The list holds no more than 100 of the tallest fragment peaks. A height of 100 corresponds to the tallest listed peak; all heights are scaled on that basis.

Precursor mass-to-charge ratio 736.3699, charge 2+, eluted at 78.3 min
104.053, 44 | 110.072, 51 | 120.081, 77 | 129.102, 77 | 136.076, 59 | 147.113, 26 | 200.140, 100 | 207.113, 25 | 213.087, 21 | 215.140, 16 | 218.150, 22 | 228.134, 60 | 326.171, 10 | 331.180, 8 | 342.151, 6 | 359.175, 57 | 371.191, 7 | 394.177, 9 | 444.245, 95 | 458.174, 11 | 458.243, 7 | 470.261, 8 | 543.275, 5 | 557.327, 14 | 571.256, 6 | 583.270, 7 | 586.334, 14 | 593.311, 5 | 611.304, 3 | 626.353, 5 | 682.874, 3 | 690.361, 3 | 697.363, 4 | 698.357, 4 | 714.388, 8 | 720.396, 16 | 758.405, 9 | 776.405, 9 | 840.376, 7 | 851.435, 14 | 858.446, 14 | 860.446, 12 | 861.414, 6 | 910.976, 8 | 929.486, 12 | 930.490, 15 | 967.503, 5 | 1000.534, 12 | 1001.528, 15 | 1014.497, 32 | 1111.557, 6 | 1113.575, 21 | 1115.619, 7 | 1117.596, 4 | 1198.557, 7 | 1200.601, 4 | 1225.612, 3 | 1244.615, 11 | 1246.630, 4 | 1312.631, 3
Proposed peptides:
  NLMVYMYLPEAK, probability 99%
Modified residues: none
Elemental formula: C68H106N14O18S2
Monoisotopic mass: 1470.7251 Da
Intensity explained: 61%
Cleavages seen: 9 of 11
Protein: Cleavage and polyadenylation specificity factor subunit 1 (Cpsf1, Q9EPU4)
Order not fixed by the main ion series: N1-L2, P9-E10
Matched peaks: 147.113: y1 +K | 218.150: y2 +A | 444.245: y4 +PE | 557.327: y5 +L | 720.396: y6 +Y | 851.435: y7 +M | 1014.497: y8 +Y | 1113.575: y9 +V | 1244.615: y10 +M | 228.134: b2 +NL | 359.175: b3 +M | 458.243: b4 +V | 129.102: y1-H2O | 342.151: b3-NH3 | 200.140: a2 | 331.180: a3 | 394.177: int. MVY | 458.174: int. YMY | 571.256: int. YMYL | 104.053: imm. M | 136.076: imm. Y

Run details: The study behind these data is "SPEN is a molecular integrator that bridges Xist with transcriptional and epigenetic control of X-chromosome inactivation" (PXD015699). Organism of origin: Mus musculus. Sample details: material: nuclear extract; extract: GFP-trap immunoprecipitate. The protein sample was treated with trypsin for digestion. Fragmentation: HCD; instrument: Q Exactive HF-X.